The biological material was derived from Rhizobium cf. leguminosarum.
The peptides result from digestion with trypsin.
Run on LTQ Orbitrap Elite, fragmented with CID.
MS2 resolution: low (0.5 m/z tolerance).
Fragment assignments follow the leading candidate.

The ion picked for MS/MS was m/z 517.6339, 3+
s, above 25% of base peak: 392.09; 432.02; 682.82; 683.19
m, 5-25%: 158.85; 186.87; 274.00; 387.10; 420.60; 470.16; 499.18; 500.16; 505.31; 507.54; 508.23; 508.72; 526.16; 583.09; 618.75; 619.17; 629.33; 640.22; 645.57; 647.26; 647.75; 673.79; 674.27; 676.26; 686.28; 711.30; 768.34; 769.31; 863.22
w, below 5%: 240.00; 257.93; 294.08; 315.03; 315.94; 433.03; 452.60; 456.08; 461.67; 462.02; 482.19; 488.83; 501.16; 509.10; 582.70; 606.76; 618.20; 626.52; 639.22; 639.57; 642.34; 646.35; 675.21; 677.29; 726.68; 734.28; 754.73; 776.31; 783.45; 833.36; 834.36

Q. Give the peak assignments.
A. y2 +VR at 274.00, y3 +L at 387.10, y4 +L at 500.16, y5 +E at 629.33, y6 +G at 686.28, y7 +P at 783.45, y7 2+ at 392.09, y8 2+ +G at 420.60, y9 2+ +A at 456.08, y12 2+ +KPV at 618.75, y13 2+ +E at 682.82, b2 +SV at 186.87, b3 +E at 315.94, b6 +KPV at 640.22, b7 +A at 711.30, b8 +G at 768.34, b10 2+ +PG at 461.67, b11 2+ +E at 526.16, b12 2+ +L at 582.70, b13 2+ +L at 639.22, y4-H2O at 482.19, y4 iso1 at 501.16, b8 iso1 at 769.31

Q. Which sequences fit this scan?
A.
#1 SVEKPVAGPGELLVR | very high, 99%

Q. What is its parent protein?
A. Iditol 2-dehydrogenase (CUJ84_Chr000304, A0A2K9YXM8, Rhizobium leguminosarum), residues 16 to 30 (not unique: other genes encoding it, 15).

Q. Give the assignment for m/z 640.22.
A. m/z 640.22 is b6: the first 6 residues (SVEKPV), charge 1+.

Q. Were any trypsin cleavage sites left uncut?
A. There are none.

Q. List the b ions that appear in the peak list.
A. b2, b3, b6, b7, b8, b10, b11, b12 and b13.